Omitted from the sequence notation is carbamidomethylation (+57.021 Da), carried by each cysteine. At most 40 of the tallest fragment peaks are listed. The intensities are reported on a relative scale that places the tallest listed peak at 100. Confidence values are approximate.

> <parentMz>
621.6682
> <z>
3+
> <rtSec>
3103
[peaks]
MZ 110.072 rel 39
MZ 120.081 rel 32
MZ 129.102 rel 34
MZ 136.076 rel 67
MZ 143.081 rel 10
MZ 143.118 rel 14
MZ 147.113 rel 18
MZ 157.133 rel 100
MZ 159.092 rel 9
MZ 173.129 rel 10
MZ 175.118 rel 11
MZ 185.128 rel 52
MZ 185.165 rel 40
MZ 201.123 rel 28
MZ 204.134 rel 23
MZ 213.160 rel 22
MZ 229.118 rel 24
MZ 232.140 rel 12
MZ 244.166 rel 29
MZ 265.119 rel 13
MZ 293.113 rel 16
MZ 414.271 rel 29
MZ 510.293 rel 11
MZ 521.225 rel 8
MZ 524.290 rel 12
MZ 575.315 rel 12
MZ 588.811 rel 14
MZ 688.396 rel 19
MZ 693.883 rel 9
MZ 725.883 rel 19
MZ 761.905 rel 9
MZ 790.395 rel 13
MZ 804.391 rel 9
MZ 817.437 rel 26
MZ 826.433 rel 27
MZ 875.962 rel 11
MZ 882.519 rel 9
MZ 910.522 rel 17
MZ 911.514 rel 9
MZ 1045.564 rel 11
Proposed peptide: ALVEYEIDLQKM[Oxidation]PLGK
Confidence: very likely
Competing matches: none
Mods: oxidation on M12
Formula: C84H139N19O26S
Precursor error: -1.7 ppm
Share of listed intensity explained: 44%
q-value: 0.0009
Source protein: Poly [ADP-ribose] polymerase 1 (Parp1, P11103)
Protein's organism: Mus musculus
Order not shown by the fragments: A1-L2, Y5-I7, D8-M12, P13-L14
Fragment ions:
| m/z | ion |
|---|---|
| 147.113 | y1 |
| 204.134 | y2 |
| 414.271 | y4 |
| 1045.564 | y9 |
| 725.883 | y12^2 |
| 790.395 | y13^2 |
| 185.128 | b2 |
| 129.102 | y1-H2O |
| 693.883 | y12-CH4SO^2 |
| 157.133 | a2 |
| 521.225 | internal-VEYE |
| 136.076 | imm. Y |

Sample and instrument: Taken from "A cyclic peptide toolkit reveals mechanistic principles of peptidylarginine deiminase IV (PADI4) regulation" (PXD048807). Origin (species): Mus musculus. Sample conditions: strain: E14 mouse embryonic stem cells; material: cell lysate; genotype: stable expression of human PADI4; extract: cyclic peptide pull-down. The peptides come from proteins digested with trypsin. Spectra were acquired by HCD fragmentation; the instrument was Q Exactive.